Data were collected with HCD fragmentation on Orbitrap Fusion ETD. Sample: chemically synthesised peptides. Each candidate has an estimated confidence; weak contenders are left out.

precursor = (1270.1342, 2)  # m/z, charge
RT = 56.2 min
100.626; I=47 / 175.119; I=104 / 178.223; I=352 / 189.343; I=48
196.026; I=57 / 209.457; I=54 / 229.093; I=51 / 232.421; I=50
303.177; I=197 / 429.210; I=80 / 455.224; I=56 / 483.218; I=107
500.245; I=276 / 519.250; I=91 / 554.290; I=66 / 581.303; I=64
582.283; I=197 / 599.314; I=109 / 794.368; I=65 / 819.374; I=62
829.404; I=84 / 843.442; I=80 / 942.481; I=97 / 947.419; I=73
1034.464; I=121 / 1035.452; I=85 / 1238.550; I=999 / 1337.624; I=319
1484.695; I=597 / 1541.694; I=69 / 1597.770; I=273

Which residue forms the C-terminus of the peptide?
R, that is, arginine.

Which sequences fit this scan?
VATNNVTEIIFVGFSQNWSEQR
Probability correct: 99%

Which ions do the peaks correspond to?
175.119 is y_1, 229.093 is int(NN), 303.177 is y_2, 429.210 is int(TNNV), 483.218 is b_5-NH3, 500.245 is b_5, 519.250 is y_4, 581.303 is b_6-H2O, 582.283 is b_6-NH3, 599.314 is b_6, 819.374 is y_6, 829.404 is b_8, 942.481 is b_9, 1034.464 is y_8, 1035.452 is y_8 13C, 1238.550 is y_10, 1337.624 is y_11, 1484.695 is y_12, 1597.770 is y_13

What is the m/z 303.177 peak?
The ion y_2 gives the peak at m/z 303.177; it corresponds to the last 2 residues (QR), charge 1+.

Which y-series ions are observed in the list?
y1, y2, y4, y6, y8, y10, y11, y12 and y13.